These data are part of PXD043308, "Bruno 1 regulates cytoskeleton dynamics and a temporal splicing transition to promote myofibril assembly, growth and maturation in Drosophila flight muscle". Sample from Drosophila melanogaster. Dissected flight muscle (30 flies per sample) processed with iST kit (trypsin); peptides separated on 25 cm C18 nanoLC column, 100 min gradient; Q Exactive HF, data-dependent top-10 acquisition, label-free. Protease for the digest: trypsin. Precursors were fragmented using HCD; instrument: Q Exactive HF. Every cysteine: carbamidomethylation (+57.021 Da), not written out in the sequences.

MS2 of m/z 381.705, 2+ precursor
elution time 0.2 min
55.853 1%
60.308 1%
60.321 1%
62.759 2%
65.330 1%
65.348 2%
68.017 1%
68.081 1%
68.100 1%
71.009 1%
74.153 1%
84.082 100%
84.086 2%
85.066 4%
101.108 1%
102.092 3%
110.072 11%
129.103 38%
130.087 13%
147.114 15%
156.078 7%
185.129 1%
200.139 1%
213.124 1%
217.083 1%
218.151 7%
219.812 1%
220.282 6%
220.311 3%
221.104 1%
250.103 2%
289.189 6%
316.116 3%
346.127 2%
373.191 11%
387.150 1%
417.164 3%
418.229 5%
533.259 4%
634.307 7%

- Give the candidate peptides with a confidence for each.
  1) KTDEAAK [0.99]

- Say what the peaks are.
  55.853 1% [none]
60.308 1% [none]
60.321 1% [none]
62.759 2% [none]
65.330 1% [none]
65.348 2% [none]
68.017 1% [none]
68.081 1% [none]
68.100 1% [none]
71.009 1% [none]
74.153 1% [none]
84.082 100% [K-NH3 immonium]
84.086 2% [none]
85.066 4% [none]
101.108 1% [a1]
102.092 3% [none]
110.072 11% [none]
129.103 38% [y1-H2O]
130.087 13% [y1-NH3]
147.114 15% [y1]
156.078 7% [none]
185.129 1% [none]
200.139 1% [y2-H2O]
213.124 1% [b2-NH3]
217.083 1% [none]
218.151 7% [y2]
219.812 1% [none]
220.282 6% [none]
220.311 3% [none]
221.104 1% [none]
250.103 2% [none]
289.189 6% [y3]
316.116 3% [internal-DEA]
346.127 2% [internal-TDE]
373.191 11% [precursor-NH3^2]
387.150 1% [internal-DEAA]
417.164 3% [internal-TDEA]
418.229 5% [y4]
533.259 4% [y5]
634.307 7% [y6]

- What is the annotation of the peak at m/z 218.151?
  What appears at m/z 218.151 is y2, namely the last 2 residues (AK), charge 1+.